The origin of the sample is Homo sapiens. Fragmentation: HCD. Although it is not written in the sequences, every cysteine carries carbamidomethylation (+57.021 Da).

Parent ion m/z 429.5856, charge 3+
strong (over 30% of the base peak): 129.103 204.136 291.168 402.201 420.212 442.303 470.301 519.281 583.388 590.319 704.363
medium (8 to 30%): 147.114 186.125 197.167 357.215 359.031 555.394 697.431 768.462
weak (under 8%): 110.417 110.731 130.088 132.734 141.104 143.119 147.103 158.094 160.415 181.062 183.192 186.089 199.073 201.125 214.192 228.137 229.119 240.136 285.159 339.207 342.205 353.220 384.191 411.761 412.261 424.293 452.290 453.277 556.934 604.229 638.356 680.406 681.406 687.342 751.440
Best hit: KIDIINAVESGK [99%]
Molecular formula: C56H99N15O19
Calculated mass: 1285.7242 Da
Precursor error: +8.4 ppm
From protein: Tigger transposable element-derived protein 4 (TIGD4, Q8IY51)
Protein's organism: Homo sapiens
Neutral mass: 1285.735 Da
Order taken from the database: K1-D3
Annotated peaks:
147.114,y1
204.136,y2
291.168,y3
420.212,y4
519.281,y5
590.319,y6
704.363,y7
357.215,b3
470.301,b4
583.388,b5
697.431,b6
768.462,b7
129.103,y1-18
130.088,y1-17
186.125,y2-18
402.201,y4-18
687.342,y7-17
339.207,b3-18
452.290,b4-18
453.277,b4-17
680.406,b6-17
751.440,b7-17
214.192,a2
442.303,a4
555.394,a5
158.094,int NA-28
186.089,int NA
201.125,int ID-28
228.137,int IN
229.119,int ID
285.159,int NAV
342.205,int IDI
412.261,int IINA